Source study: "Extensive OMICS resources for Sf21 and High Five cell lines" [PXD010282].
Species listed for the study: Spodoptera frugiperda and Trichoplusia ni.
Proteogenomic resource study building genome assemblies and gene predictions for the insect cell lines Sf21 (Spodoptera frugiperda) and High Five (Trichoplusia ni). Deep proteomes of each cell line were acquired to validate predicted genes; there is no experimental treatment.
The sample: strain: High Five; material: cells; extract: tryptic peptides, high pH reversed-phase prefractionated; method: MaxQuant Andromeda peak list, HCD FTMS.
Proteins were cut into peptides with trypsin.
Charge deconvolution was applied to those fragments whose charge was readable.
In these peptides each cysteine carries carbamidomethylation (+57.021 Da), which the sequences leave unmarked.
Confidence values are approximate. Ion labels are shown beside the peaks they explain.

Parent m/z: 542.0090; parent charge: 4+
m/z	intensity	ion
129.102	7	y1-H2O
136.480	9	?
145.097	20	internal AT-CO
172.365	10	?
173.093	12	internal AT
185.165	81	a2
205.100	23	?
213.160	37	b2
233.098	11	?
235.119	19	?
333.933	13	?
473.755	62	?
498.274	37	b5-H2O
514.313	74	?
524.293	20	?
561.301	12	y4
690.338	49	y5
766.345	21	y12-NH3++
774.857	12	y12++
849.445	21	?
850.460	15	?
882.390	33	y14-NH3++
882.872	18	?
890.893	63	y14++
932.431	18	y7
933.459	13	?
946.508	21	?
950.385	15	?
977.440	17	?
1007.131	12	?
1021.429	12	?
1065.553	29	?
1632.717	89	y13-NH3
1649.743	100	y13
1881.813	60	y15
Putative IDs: {"VLATMTSREEDNQEEERK": "90%"}
Formula: C86H145N27O36S | Intensity explained: 61% | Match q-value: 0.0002 | Protein match: Vacuolar protein sorting-associated protein 13 (LOC113507727, A0A7E5X254) | Location: 1722-1739 | Organism: Trichoplusia ni | Measured neutral mass: 2164.007 Da | Order not fixed by the main ion series: V1-L2, S7-D11, N12-Q13, E15-K18